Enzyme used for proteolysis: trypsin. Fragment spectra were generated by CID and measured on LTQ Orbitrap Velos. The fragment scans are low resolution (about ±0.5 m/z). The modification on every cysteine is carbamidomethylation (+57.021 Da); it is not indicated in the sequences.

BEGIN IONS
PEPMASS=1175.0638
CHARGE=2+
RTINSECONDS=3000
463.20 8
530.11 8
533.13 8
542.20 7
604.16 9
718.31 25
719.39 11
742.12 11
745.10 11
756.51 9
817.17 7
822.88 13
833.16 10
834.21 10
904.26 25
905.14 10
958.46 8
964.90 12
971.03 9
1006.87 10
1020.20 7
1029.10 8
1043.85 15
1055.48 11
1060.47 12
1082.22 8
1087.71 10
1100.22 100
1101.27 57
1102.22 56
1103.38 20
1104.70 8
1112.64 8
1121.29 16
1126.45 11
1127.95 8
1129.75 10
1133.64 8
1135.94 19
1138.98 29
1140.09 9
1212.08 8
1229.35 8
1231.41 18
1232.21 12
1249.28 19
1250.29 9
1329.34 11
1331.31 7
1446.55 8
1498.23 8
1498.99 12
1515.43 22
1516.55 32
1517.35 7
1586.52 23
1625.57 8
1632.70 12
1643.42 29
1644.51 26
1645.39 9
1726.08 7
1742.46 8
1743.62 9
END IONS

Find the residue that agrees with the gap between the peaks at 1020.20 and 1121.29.
Observed 101.09, residue mass 101.05, matched to threonine (T).

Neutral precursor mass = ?
The m/z less the proton mass (1.00728), all multiplied by 2, is 2348.113 Da.

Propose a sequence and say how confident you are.
- SSFVSVVGAGETQPVADNATAEGR (prob. 99%)

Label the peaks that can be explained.
533.13 is y5; 604.16 is y6; 718.31 is y7; 719.39 is y7 isotope; 745.10 is b8-H2O; 817.17 is b9-NH3; 833.16 is y8; 834.21 is b9; 904.26 is y9; 905.14 is y9 isotope; 964.90 is y20++; 1020.20 is b11; 1082.22 is y11-H2O; 1087.71 is y22++; 1100.22 is y11; 1101.27 is y11 isotope; 1121.29 is b12; 1231.41 is b13-H2O; 1232.21 is b13-H2O isotope; 1249.28 is b13; 1250.29 is b13 isotope; 1329.34 is y13; 1515.43 is y15; 1516.55 is b16; 1517.35 is b16 isotope; 1586.52 is y16; 1625.57 is y17-H2O; 1643.42 is y17; 1644.51 is y17 isotope; 1742.46 is y18; 1743.62 is y18 isotope

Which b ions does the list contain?
b9, b11, b12, b13 and b16.

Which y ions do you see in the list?
y5, y6, y7, y8, y9, y11, y13, y15, y16, y17, y18, y20 and y22.

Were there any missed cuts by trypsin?
None.

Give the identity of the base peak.
The ion observed at m/z 1100.22 is y11. It represents the last 11 residues (PVADNATAEGR), charge 1+.